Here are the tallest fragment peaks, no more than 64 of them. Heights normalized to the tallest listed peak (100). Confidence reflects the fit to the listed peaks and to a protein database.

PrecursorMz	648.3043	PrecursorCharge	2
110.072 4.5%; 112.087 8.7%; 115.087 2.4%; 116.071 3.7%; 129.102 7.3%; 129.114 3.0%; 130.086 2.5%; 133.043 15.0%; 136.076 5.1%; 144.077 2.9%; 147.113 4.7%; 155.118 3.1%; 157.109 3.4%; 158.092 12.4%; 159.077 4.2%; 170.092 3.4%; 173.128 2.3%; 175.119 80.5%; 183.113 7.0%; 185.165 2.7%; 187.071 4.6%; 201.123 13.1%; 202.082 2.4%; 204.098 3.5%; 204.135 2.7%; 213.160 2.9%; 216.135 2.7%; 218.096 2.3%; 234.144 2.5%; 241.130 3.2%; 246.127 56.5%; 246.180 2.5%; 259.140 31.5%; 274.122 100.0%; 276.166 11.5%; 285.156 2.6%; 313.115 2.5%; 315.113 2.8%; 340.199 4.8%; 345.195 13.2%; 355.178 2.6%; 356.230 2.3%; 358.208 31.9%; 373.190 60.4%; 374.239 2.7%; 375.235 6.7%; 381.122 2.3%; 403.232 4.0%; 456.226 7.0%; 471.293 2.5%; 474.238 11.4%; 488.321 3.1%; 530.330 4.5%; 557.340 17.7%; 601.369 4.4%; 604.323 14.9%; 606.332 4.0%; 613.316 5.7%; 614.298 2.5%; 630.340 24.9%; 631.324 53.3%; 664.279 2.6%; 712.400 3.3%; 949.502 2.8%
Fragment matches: {"147.113": "y1", "246.180": "y2", "374.239": "y3", "530.330": "y5", "601.369": "y6", "949.502": "y9", "187.071": "b2", "129.102": "y1-H2O", "130.086": "y1-NH3", "356.230": "y3-H2O", "712.400": "y7-NH3", "159.077": "a2", "133.043": "Imm-C(cam)", "136.076": "Imm-Y"}
Proposed peptide: DAC(cam)GYQAGVQVK [high, 90%]
PTMs: carbamidomethylation on C3 | Molecular formula: C54H86N16O19S | Mass error: -2.7 ppm | Bonds covered: 7 of 11 | Observed mass: 1294.594 Da

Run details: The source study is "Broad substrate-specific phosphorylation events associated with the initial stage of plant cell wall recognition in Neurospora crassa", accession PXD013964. Sample species: Neurospora crassa. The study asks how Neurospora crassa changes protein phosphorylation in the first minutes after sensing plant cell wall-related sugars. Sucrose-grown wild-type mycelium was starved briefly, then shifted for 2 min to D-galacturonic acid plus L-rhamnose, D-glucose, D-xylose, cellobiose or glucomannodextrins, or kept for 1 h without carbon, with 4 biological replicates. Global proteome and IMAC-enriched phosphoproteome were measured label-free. Sample conditions: strain: FGSC 2489; genotype: wild type; medium: Vogel's salts, pre-grown on 2% sucrose; treatment: glucomannodextrins; dose: 2 mM; time: 2 minute. Digest: trypsin. Mass spectrometer used: Q Exactive.